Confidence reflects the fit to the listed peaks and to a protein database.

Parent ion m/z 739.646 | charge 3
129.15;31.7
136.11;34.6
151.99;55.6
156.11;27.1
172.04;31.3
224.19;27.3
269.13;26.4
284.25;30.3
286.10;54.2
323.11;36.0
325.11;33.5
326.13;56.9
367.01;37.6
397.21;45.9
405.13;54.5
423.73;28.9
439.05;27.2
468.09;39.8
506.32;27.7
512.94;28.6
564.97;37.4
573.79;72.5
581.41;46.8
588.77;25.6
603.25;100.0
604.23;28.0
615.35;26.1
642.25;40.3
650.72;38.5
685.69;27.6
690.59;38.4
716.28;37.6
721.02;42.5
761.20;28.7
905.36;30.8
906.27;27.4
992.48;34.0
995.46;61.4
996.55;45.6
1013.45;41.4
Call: AAS[+79.9663]GGAALAS[+79.9663]PGPGSGSGTPTGSGGK (99%)
Formula: C83H139N27O40P2 | Calculated monoisotopic mass: 2215.9148 Da | Explained intensity: 44% | Protein match: Ras-interacting protein 1 (Rasip1, Q3U0S6) | Residues: 284-309 | Organism: Mus musculus | Observed mass: 2215.916 Da | Residues the ladder does not order: A1-G4, G5-S10, P11-G12, P13-G14, G16-S17, G18-T19, G22-K26
Identified fragments: 269.13 (b4-H3PO4), 326.13 (b5-H3PO4), 367.01 (b4), 397.21 (b6-H3PO4), 405.13 (y5), 468.09 (b7-H3PO4), 506.32 (y6), 573.79 (y14 2+), 603.25 (y7), 604.23 (y7 isotope), 650.72 (y16 2+), 685.69 (b16 2+ or y17-H3PO4 2+), 721.02 (y18-H3PO4 2+), 761.20 (y9), 905.36 (y11), 992.48 (y12)

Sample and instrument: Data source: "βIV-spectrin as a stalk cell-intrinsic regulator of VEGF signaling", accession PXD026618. Organism of origin: Mus musculus. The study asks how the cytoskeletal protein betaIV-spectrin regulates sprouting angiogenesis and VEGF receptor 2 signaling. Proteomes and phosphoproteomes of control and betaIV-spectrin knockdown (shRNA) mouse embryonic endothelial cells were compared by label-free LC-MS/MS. The sample: material: endothelial cells; extract: phosphopeptide enrichment, TiO2. What were the spectra measured on? Orbitrap Fusion Lumos. Fragment masses are of low resolution, good to about 0.5 m/z.